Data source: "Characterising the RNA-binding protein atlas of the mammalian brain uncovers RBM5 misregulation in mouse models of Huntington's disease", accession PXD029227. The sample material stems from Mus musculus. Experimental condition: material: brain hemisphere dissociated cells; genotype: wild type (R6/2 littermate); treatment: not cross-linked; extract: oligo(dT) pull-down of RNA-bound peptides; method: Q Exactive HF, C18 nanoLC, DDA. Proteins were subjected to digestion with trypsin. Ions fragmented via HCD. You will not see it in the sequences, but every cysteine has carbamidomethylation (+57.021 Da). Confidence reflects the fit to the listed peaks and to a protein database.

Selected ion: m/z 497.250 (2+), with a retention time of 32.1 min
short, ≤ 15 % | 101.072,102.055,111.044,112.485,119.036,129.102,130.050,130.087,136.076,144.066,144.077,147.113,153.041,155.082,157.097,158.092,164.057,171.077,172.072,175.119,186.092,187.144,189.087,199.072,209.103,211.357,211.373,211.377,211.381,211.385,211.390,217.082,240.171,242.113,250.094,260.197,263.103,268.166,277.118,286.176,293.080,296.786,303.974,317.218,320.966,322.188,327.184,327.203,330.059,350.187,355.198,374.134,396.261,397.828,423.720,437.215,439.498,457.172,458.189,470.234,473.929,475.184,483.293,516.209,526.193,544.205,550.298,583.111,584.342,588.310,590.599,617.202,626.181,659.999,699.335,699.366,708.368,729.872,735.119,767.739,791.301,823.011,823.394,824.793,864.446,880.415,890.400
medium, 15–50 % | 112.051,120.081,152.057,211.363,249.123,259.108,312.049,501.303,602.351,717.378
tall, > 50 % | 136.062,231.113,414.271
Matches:
* EFDTSPGLK: confident, 99%
PTMs: none; Share of listed intensity explained: 50%; Cleavages seen: 8 of 8; Taxon: Mus musculus; Neutral mass: 992.485 Da; Residues the ladder does not order: none
Fragment assignments:
102.055: a1
120.081: F immonium
129.102: y1-H2O
130.087: y1-NH3
147.113: y1
155.082: int PG
171.077: int TS-H2O
189.087: int TS
199.072: int DT-H2O
217.082: int DT
242.113: int SPG
249.123: a2
259.108: b2-H2O
260.197: y2
263.103: int FD
268.166: int PGL
277.118: b2
317.218: y3
350.187: y7-H2O 2+
355.198: int SPGL
374.134: b3-H2O
396.261: y4-H2O
414.271: y4
423.720: y8-H2O 2+
475.184: b4-H2O
483.293: y5-H2O
501.303: y5
584.342: y6-H2O
602.351: y6
699.366: y7-H2O
717.378: y7
864.446: y8
Looks chimeric with: NGDGTIDFR, 2+, precursor 497.73. Ions: b2 172.072, y1 175.119, y2 322.188, y3 437.215, y4 550.298, y6 708.368, y7 823.394, y8 880.415